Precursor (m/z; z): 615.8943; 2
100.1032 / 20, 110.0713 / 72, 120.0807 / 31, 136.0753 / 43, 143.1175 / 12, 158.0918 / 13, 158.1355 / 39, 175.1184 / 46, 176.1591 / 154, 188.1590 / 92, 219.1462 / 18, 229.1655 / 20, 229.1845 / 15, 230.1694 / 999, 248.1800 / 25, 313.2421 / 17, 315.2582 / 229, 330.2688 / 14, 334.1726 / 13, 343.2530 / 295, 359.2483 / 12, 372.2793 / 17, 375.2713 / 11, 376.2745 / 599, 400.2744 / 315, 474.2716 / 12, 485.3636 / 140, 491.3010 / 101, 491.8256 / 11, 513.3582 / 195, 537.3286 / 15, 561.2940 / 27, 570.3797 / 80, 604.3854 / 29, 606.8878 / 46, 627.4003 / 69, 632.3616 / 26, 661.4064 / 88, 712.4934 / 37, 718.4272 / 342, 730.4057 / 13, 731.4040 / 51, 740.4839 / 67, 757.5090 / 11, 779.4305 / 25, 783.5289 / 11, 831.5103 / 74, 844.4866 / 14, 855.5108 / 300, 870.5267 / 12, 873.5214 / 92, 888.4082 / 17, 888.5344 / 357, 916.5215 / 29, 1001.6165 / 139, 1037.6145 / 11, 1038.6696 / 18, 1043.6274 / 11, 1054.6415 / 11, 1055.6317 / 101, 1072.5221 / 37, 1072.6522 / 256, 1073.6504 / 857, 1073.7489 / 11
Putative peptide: (tmt)-LGIGGLDK(tmt)
Chance of being right: 0.99
PTMs: a TMT 6/10/11-plex tag on the N-terminus and a TMT 6/10/11-plex tag on K8
Elemental formula: C50[13C]8H101N11[15N]2O15
Mass error: -0.7 ppm
Explained intensity: 64%
Bonds covered: 7 of 7
Species: Nematostella vectensis
Observed mass: 1229.774 Da
Peak labels:
- 230.17: whole tag
- 376.27: y1
- 888.53: y7
- 718.43: y5
- 400.27: b2
- 855.51: b7
- 343.25: b1
- 315.26: a1
- 513.36: b3
- 485.36: a3
- 491.30: y2
- 661.41: y4
- 570.38: b4
- 831.51: y6
- 627.40: b5
- 740.48: b6
- 606.89: parent-18^2
- 712.49: a6
- 604.39: y3
- 372.28: a2
- 474.27: y2-17
- 359.25: y1-17
- 870.53: y7-18

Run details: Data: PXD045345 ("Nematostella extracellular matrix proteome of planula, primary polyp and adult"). The sample was prepared from Nematostella vectensis. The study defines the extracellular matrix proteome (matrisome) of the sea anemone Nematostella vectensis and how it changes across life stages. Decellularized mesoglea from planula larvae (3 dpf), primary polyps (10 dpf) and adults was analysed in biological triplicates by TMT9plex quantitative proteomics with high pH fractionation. The sample: material: decellularized mesoglea (extracellular matrix). The sample was digested using trypsin. The instrument was Q Exactive.